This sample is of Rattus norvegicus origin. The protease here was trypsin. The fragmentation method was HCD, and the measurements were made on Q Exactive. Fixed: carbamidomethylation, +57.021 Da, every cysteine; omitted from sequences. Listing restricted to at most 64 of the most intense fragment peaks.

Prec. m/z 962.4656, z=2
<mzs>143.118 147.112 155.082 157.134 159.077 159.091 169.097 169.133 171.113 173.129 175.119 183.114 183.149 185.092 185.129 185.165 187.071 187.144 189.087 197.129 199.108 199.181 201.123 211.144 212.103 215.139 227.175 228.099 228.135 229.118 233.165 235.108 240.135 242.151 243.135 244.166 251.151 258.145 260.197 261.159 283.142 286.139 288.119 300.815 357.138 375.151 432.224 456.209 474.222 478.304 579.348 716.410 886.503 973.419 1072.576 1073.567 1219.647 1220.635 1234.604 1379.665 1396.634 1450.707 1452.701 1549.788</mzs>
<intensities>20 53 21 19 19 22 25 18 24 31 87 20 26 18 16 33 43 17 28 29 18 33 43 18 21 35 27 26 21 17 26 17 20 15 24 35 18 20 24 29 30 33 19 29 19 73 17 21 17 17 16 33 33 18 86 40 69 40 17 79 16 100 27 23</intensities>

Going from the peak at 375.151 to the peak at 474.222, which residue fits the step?
The two peaks differ by 99.071; this matches valine (V), residue mass 99.068.

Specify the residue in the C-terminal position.
The residue is lysine (K).

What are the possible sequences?
STGEVACFGEGIHTAFLK
Assignment confidence: 99%

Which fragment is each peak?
{"y1+": 147.112, "b2+": 189.087, "b3-H2O+": 228.099, "y2+": 260.197, "internal-GEV": 286.139, "internal-TGE": 288.119, "b4-H2O+": 357.138, "b4+": 375.151, "b5-H2O+": 456.209, "b5+": 474.222, "y4+": 478.304, "y5+": 579.348, "y6+": 716.410, "y8+": 886.503, "y10+": 1072.576, "y11+": 1219.647, "y12+": 1379.665, "y13+": 1450.707, "y14+": 1549.788}

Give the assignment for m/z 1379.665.
You are looking at y12+ at m/z 1379.665, which corresponds to the last 12 residues (CFGEGIHTAFLK), charge 1+.